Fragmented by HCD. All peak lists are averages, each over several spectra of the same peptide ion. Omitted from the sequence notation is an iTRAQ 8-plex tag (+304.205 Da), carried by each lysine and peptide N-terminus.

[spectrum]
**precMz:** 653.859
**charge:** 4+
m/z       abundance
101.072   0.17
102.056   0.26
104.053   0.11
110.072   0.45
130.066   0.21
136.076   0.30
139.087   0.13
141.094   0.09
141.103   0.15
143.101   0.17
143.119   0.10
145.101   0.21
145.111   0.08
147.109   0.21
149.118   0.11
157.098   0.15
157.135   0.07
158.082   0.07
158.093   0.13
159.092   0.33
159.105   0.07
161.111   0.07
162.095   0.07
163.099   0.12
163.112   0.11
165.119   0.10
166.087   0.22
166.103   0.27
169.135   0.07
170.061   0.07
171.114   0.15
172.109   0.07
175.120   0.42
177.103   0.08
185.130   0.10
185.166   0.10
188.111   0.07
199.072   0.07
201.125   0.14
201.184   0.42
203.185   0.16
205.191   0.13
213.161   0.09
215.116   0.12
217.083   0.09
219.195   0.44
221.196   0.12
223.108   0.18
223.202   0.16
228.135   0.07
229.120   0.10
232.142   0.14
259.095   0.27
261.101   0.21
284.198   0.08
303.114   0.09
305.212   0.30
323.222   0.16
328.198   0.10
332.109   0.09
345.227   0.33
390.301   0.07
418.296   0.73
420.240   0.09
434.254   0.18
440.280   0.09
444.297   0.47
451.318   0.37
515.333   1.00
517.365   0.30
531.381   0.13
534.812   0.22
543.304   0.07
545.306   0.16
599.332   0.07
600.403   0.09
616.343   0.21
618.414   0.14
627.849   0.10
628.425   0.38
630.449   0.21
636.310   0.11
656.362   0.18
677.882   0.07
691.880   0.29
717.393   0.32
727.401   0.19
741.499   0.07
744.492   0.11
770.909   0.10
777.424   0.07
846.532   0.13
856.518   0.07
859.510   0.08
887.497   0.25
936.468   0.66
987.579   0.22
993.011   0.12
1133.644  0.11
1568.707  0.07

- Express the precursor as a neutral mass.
  2611.407 Da. Working: subtract the proton mass 1.00728 from the m/z, then multiply by 4.

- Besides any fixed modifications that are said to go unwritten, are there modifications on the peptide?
  Nope.

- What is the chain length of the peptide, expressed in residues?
  Length: 19 residues.

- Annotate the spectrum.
  175.120  y1 +R
232.142  y2 +G
345.227  y3 +I
444.297  y4 +V
515.333  y5 +A
628.425  y6 +L
741.499  y7 +L
856.518  y8 +D
434.254  b1 +E
636.310  b3 +SD
534.812  b4++ +K
627.849  b5++ +W
656.362  b6++ +G
691.880  b7++ +A
727.401  b8++ +A
770.909  b9++ +S
936.468  b12++ +SED
993.011  b13++ +L
158.093  y1-NH3
215.116  y2-NH3
328.198  y3-NH3
284.198  LAV internal
332.109  SED internal
102.056  imm. E
159.092  imm. W
305.212  whole tag

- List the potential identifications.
  ESDKWGAASSEDLLAVIGR (99%)